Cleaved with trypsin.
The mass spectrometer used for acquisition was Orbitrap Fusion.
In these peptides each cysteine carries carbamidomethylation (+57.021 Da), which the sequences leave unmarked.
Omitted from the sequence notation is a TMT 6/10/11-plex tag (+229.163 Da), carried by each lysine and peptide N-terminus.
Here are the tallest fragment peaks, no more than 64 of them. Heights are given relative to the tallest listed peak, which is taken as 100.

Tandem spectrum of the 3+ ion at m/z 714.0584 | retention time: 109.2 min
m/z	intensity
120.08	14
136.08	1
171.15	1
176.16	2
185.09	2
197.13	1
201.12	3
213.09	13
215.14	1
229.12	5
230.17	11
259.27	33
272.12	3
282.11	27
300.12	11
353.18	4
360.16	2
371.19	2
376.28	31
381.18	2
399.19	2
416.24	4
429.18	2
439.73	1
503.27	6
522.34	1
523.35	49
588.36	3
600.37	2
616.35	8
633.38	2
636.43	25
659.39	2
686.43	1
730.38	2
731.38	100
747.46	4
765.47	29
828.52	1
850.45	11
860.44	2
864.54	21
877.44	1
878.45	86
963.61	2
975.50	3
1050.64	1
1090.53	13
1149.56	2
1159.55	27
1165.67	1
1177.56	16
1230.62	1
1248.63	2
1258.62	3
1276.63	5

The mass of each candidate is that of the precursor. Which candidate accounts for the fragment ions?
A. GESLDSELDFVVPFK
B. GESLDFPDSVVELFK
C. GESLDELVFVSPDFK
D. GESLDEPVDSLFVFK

Option B.

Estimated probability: 0.99
Peak labels:
- 120.08: imm F
- 185.09: int. PD-CO
- 201.12: int. SL
- 213.09: int. PD
- 229.12: int. LD
- 230.17: whole tag
- 282.11: int. PDS-H2O
- 300.12: int. PDS
- 360.16: int. DFP
- 376.28: y1
- 399.19: int. PDSV
- 416.24: b2
- 503.27: b3
- 523.35: y2
- 588.36: a4
- 616.35: b4
- 636.43: y3
- 731.38: b5
- 747.46: y4-H2O
- 765.47: y4
- 850.45: a6
- 860.44: b6-H2O
- 864.54: y5
- 878.45: b6
- 963.61: y6
- 975.50: b7
- 1050.64: y7
- 1090.53: b8
- 1149.56: a9
- 1159.55: b9-H2O
- 1165.67: y8
- 1177.56: b9
- 1248.63: a10
- 1258.62: b10-H2O
- 1276.63: b10